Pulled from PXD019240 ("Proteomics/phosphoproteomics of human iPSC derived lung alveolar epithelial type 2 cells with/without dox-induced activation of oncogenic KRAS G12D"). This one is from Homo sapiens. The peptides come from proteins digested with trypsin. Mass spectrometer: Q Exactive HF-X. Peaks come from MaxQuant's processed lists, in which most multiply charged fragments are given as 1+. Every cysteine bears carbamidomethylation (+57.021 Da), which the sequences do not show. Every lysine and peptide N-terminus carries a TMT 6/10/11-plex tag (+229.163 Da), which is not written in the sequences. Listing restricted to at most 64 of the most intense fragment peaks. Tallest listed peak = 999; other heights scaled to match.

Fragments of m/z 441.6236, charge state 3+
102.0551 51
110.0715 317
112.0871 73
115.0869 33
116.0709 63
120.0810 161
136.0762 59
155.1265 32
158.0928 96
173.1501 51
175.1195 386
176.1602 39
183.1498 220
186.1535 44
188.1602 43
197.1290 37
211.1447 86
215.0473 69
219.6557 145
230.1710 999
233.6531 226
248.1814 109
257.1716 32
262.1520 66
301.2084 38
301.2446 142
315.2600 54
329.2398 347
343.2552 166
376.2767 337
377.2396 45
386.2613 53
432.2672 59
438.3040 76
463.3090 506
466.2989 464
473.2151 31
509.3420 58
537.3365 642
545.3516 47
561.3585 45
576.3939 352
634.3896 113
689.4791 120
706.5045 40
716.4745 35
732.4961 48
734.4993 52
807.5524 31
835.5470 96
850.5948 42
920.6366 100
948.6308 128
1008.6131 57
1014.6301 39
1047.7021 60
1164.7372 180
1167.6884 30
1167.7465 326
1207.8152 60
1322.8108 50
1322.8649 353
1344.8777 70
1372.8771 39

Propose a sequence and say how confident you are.
1. VHAPLLSK | high, 99%

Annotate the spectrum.
ion	m/z
imm(H)	110.0715
internal PL-CO	183.1498
internal PL	211.1447
whole tag	230.1710
b2²⁺	233.6531
a1	301.2446
b1	329.2398
y1	376.2767
a2	438.3040
y2	463.3090
b2	466.2989
a3	509.3420
b3	537.3365
y3	576.3939
b4	634.3896
y4	689.4791
prec	1322.8649

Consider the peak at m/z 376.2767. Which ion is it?
The peak at m/z 376.2767 is assigned to y1, which represents the last residue (K), charge 1+.

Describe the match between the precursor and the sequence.
We calculate m/z 441.6235, so the error is +0.2 ppm.

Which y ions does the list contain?
y1, y2, y3 and y4.